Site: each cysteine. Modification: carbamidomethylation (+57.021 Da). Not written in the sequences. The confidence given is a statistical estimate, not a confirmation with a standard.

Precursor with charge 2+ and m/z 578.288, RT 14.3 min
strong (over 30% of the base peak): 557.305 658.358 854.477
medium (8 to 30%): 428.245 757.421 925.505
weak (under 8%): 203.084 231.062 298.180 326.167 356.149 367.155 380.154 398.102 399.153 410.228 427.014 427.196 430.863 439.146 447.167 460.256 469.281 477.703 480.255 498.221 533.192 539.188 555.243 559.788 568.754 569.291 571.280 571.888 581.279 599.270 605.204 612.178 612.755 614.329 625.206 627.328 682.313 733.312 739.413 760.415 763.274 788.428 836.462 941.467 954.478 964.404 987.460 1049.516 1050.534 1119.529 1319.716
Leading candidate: DDAPVTPGEVR
Match probability: 0.99
Close rivals: n/a
Modified residues: none | Formula: C48H78N14O19 | Monoisotopic mass: 1154.5568 Da | Intensity explained: 75% | Precursor neutral mass: 1154.561 Da | Order not shown by the fragments: G8-R11
Annotated peaks: y4 460.256, y5 +P 557.305, y6 +T 658.358, y7 +V 757.421, y8 +P 854.477, y9 +A 925.505, b2 +DD 231.062, b4 +AP 399.153, b5 +V 498.221, b6 +T 599.270, y7-H2O 739.413, y8-H2O 836.462, PVT internal 298.180

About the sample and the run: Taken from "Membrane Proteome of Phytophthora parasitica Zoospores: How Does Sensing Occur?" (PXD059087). Biological source: Phytophthora nicotianae. Cleavage enzyme: trypsin. Note that the instrument was timsTOF Pro.